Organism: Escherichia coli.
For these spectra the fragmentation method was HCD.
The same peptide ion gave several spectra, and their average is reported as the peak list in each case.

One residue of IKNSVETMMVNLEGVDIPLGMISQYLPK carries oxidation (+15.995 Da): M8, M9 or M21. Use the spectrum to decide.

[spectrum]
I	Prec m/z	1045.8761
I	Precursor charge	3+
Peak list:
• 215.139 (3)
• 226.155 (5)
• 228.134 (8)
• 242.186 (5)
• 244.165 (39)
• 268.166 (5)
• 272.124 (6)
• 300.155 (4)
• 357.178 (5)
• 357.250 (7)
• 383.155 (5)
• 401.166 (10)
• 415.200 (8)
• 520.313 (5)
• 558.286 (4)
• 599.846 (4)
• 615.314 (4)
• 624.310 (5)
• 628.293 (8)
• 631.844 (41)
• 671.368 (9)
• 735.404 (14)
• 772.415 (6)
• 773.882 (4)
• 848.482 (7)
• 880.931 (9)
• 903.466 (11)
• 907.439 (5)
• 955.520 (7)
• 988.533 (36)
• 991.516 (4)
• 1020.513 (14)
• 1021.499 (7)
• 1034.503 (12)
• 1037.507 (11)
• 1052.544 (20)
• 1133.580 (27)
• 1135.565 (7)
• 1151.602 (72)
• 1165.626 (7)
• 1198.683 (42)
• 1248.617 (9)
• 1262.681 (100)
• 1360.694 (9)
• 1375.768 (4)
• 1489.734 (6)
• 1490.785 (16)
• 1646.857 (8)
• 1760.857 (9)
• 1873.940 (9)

The modification sits at M21, so the peptide is IKNSVETMMVNLEGVDIPLGM(ox)ISQYLPK. Take y11++ at 631.844, b10 at 1133.580 and y11 at 1262.681: this evidence fits M21 and not M9. The evidence from y11++ at 631.844, b10 at 1133.580 and y11 at 1262.681 fits M21 and not M8.

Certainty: 0.99
Ions assigned:
244.165,y2
357.250,y3
520.313,y4
735.404,y6
848.482,y7
1052.544,y9
1165.626,y10
1262.681,y11
631.844,y11++
1375.768,y12
1490.785,y13
242.186,b2
671.368,b6
772.415,b7
903.466,b8
1034.503,b9
1133.580,b10
624.310,b11++
1360.694,b12
1489.734,b13
773.882,b14++
1760.857,b16
880.931,b16++
1873.940,b17
226.155,y2-H2O
988.533,y9-CH4SO
1198.683,y11-CH4SO
599.846,y11-CH4SO++
558.286,b10-H2O++
1135.565,b21-H2O++
228.134,internal NL
268.166,internal PLG
272.124,internal GVD
300.155,internal LEG
357.178,internal NLE
401.166,internal EGVD
415.200,internal PLGM(ox)
615.314,internal PLGM(ox)IS